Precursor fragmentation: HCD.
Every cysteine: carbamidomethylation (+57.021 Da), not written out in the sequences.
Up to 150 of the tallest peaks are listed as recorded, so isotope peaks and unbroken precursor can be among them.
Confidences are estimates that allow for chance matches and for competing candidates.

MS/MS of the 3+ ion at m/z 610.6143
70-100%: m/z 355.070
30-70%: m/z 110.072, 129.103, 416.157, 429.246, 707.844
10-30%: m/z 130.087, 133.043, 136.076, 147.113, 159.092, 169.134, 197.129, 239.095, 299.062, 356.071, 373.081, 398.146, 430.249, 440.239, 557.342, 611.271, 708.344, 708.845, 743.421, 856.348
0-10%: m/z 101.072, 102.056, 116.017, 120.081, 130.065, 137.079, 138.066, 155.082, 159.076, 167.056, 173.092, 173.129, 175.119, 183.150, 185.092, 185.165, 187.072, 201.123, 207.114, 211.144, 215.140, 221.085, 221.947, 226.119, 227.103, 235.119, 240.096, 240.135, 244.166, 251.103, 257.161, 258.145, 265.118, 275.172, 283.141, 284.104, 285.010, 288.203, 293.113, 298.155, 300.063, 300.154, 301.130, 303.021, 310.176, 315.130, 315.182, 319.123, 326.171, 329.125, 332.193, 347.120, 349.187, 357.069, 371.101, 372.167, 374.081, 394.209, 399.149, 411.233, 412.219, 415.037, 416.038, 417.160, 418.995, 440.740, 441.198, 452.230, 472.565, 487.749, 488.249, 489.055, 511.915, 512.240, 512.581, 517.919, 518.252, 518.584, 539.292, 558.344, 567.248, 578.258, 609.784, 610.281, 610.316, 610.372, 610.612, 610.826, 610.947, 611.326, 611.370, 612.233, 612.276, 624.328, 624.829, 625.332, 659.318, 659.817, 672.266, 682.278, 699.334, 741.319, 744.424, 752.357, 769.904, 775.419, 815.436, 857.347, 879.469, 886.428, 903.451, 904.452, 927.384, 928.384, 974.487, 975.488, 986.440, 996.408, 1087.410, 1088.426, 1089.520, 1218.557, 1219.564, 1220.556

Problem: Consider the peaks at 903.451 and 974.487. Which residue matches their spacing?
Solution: The match is alanine (A): gap 71.036, residue mass 71.037.

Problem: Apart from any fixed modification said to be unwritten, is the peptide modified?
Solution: Yes. On the peptide: deamidation on N1.

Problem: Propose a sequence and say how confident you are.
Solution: N[+0.9840]YHPVEDACWKPGQK
P(correct): 99%

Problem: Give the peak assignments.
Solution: 147.113 y(1), 275.172 y(2), 332.193 y(3), 429.246 y(4), 557.342 y(5), 743.421 y(6), 903.451 y(7), 452.230 y(7)++, 974.487 y(8), 487.749 y(8)++, 1089.520 y(9), 1218.557 y(10), 659.318 y(11)++, 707.844 y(12)++, 517.919 y(13)+++, 416.157 b(3), 741.319 b(6), 856.348 b(7), 927.384 b(8), 1087.410 b(9), 129.103 y(1)-H2O, 130.087 y(1)-NH3, 257.161 y(2)-H2O, 258.145 y(2)-NH3, 411.233 y(4)-H2O, 412.219 y(4)-NH3, 886.428 y(7)-NH3, 699.334 y(12)-NH3++, 398.146 b(3)-H2O, 251.103 a(2), 610.612 precursor+++, 155.082 internal PG, 159.076 internal DA-CO, 169.134 internal PV-CO, 187.072 internal DA, 197.129 internal PV, 235.119 internal HP, 283.141 internal PGQ, 301.130 internal YH, 315.182 internal WK, 319.123 internal CW-CO, 326.171 internal PVE, 347.120 internal CW, 441.198 internal PVED, 512.240 internal PVEDA, 672.266 internal PVEDAC, 101.072 imm. Q, 102.056 imm. E, 110.072 imm. H, 133.043 imm. C(cam), 136.076 imm. Y, 159.092 imm. W, 137.079 imm. Y M+1, 399.149 b(3)-H2O M+1, 417.160 b(3) M+1, 430.249 y(4) M+1, 488.249 y(8)++ M+1, 518.252 y(13)+++ M+1, 518.584 y(13)+++ M+2, 558.344 y(5) M+1, 610.947 precursor+++ M+1, 659.817 y(11)++ M+1, 708.344 y(12)++ M+1, 708.845 y(12)++ M+2, 744.424 y(6) M+1, 857.347 b(7) M+1, 904.452 y(7) M+1, 928.384 b(8) M+1, 975.488 y(8) M+1, 1219.564 y(10) M+1